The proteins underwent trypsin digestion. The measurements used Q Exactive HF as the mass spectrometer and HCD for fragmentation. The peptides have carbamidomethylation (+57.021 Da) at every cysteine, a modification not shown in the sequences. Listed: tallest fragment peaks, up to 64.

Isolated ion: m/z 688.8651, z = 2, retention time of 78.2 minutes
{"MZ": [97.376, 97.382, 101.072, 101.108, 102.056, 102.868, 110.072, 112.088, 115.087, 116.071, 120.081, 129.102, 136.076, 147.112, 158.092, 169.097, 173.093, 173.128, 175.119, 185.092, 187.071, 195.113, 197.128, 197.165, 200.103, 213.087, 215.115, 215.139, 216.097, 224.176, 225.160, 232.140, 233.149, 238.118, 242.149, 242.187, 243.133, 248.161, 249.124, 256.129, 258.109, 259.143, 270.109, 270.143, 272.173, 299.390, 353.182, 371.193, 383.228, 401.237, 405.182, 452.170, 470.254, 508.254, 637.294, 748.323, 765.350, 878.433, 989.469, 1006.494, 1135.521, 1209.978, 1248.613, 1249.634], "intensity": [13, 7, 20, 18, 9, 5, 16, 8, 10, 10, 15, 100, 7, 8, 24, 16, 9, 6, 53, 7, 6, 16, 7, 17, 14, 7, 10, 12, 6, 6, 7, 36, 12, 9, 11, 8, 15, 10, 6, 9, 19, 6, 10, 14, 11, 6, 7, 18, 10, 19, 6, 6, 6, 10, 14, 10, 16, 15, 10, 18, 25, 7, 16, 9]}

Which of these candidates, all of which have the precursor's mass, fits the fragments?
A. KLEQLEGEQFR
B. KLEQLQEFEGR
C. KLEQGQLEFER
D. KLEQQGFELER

The answer is B, KLEQLQEFEGR. Series b and y, matched ions: 7 for A, 10 for B, 6 for C and 6 for D.

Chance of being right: 99%
What each peak is: immonium Q at 101.072, a1 at 101.108, immonium E at 102.056, immonium R-NH3 at 112.088, immonium F at 120.081, y1-NH3 at 158.092, y1 at 175.119, y2-NH3 at 215.115, b2-H2O at 224.176, b2-NH3 at 225.160, y2 at 232.140, b2 at 242.187, int. LEQ-H2O at 353.182, int. LEQ at 371.193, y4 at 508.254, y5 at 637.294, y6-NH3 at 748.323, y6 at 765.350, y7 at 878.433, y8-NH3 at 989.469, y8 at 1006.494, y9 at 1135.521, y10 at 1248.613